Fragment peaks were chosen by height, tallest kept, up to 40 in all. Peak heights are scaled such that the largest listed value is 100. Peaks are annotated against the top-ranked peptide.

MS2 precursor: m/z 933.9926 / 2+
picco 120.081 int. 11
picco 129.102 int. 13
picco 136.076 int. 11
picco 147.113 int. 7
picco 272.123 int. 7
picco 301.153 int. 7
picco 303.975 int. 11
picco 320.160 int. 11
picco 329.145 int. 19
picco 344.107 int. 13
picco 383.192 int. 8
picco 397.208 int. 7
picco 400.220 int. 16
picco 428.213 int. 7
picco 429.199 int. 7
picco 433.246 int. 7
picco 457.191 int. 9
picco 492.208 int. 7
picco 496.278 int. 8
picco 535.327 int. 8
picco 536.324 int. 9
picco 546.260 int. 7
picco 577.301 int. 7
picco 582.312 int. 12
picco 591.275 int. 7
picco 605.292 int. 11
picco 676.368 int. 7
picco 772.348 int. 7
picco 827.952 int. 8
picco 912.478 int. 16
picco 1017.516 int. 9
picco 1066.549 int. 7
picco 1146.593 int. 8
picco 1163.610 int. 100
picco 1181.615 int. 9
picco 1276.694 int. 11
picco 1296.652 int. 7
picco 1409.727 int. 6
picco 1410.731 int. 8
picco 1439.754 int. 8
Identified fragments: {"y1": 147.113, "y9": 1066.549, "y10": 1163.610, "y10^2+": 582.312, "y11": 1276.694, "y12": 1439.754, "b3": 272.123, "b4": 329.145, "b5": 428.213, "b6": 591.275, "y10-NH3": 1146.593, "a2": 129.102, "a5": 400.220, "GVY internal": 320.160, "GVYL internal": 433.246, "immonium F": 120.081, "immonium Y": 136.076}
Call: VGDGVYLPPEAFTFNIK
Probability: 90%
Runners-up: n/a
Chemical formula: C89H131N19O25; Precursor mass error: +7.7 ppm; Bond coverage: 7 of 16; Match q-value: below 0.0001; Species: Homo sapiens; Observed mass: 1865.971 Da

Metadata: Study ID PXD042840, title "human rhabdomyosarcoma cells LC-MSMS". Sampled organism(s): Homo sapiens. The study asks how the traditional medicine Pien Tze Huang (PZH) inhibits enterovirus A71 replication. Human rhabdomyosarcoma (RD) cells infected with EV-A71 were treated with PZH or PBS for 24 h, and whole-cell proteomes were compared by label-free quantitative proteomics. Conditions of this sample: strain: RD cell line; EV-A71 strain H; material: cells; medium: DMEM with 2% FBS; treatment: EV-A71 infection + vehicle (PBS); dose: MOI 0.01; time: 24 h. The digestion used trypsin. Mass spectrometer: Q Exactive HF. Fragmentation method: HCD.